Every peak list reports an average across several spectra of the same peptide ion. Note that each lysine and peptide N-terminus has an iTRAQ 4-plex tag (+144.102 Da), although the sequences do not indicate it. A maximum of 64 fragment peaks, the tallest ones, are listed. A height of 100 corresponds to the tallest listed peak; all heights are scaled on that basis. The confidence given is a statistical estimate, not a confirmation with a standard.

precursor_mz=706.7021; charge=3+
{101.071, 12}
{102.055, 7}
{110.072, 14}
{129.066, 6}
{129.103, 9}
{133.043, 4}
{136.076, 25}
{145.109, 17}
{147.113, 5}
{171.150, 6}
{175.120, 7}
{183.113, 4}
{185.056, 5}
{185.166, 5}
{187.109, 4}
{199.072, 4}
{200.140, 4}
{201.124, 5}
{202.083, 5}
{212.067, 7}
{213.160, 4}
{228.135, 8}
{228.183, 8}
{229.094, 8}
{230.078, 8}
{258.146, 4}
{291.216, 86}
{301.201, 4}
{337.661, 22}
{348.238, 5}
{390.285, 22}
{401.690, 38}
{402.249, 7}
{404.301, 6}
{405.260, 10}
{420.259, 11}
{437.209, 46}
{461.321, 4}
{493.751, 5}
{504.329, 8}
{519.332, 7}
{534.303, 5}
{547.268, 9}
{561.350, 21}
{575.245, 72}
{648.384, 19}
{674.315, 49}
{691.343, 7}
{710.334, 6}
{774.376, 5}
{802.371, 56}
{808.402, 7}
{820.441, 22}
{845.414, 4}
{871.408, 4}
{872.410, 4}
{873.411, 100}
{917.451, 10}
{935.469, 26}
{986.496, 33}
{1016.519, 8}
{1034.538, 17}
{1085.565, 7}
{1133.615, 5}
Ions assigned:
- 101.071: imm(Q)
- 102.055: imm(E)
- 145.109: tag ion
- 185.166: internal LV-CO
- 200.140: internal VQ-CO
- 202.083: internal GSG
- 213.160: internal LV
- 228.135: internal VQ
- 230.078: internal DN
- 291.216: y1
- 390.285: y2
- 504.329: y3
- 561.350: y4
- 575.245: b4
- 648.384: y5
- 674.315: b5
- 774.376: a6
- 802.371: b6
- 845.414: a7
- 873.411: b7
- 917.451: y8-NH3
- 986.496: b8
- 1016.519: y9-NH3
- 1085.565: b9
First choice: GEEDVQALVVDNGSGNVK
Probability correct: 99%
Chemical formula: C83[13C]6H148N24[15N]2O33 | Calculated monoisotopic mass: 2117.0844 Da | Share of listed intensity explained: 59% | Backbone bonds with an ion: 11 of 17 | Protein: Actin-1 (ACT1, Q8I4X0) | Residues: 2-19 | Species: Plasmodium falciparum | Order not fixed by the main ion series: G1-D4, V10-G13

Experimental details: The specimen is from Plasmodium falciparum. The fragments were produced by HCD.